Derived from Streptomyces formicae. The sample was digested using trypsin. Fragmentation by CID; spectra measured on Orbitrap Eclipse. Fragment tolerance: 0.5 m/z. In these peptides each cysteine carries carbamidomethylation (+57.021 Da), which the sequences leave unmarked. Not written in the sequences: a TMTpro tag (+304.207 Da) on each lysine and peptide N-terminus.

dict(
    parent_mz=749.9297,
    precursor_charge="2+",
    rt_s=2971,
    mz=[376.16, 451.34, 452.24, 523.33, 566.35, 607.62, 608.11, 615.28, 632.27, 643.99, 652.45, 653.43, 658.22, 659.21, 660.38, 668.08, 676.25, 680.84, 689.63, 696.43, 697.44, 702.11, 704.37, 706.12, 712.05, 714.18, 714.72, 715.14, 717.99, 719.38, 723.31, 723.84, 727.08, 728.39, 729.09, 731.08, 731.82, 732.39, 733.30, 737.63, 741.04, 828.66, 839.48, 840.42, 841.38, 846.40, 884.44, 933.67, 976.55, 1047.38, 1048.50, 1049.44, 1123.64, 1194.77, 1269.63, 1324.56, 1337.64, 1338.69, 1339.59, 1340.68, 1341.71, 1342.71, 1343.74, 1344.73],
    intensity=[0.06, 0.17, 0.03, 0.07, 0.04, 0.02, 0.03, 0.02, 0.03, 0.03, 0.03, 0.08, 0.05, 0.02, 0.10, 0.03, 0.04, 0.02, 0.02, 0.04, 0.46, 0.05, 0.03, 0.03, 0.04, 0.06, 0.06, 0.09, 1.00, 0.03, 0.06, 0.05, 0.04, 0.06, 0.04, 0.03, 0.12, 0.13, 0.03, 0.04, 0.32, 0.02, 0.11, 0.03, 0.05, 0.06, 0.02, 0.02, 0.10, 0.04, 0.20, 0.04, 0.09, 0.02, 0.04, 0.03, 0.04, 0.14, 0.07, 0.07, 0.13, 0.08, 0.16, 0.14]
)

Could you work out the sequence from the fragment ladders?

The precursor ion at m/z 749.9297 carries charge 2+, so its neutral mass is 1497.845 Da.

Series: y; read from: C-terminus; start: water plus a proton (19.018):
y1 451.34: +432.32 = K(+304.21)
y2 566.35: +115.01 = D
y3 653.43: +87.08 = S
y ion 839.48: +186.05 = a gap that may be W, or A + D, or E + G, or S + V (this step gives no order)
y ion 976.55: +137.07 = H
y ion 1123.64: +147.09 = F
From the last y ion to the intact peptide (MH+): 375.21 = A with the terminal +304.21

b ions in order from the N-terminus, measured from a proton (1.007):
b1 376.16: +375.15 = A with the terminal +304.21
b2 523.33: +147.17 = F
b3 660.38: +137.05 = H
b ion 846.40: +186.02 = a gap that may be W, or A + D, or E + G, or S + V (this step gives no order)
b ion 933.67: +87.27 = S
b ion 1048.50: +114.83 = D
Mass difference, last b ion to MH+ minus H2O: 432.34 = K(+304.21)

These steps get as far as AFH(186.02 Da)SDK, leaving the gaps open.

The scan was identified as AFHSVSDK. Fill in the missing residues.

186.02 = SV (calculated 186.100)
Whole peptide: calculated 1497.844 Da, measured 1497.845.

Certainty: almost certain, 99%
Peak labels: b1 (376.16), y1 (451.34), y1 isotope (452.24), b2 (523.33), y2 (566.35), y3 (653.43), b3 (660.38), a4 (719.38), precursor-H2O++ (741.04), y5 (839.48), y5 isotope (840.42), b5 (846.40), b6 (933.67), y6 (976.55), b7 (1048.50), b7 isotope (1049.44), y7 (1123.64)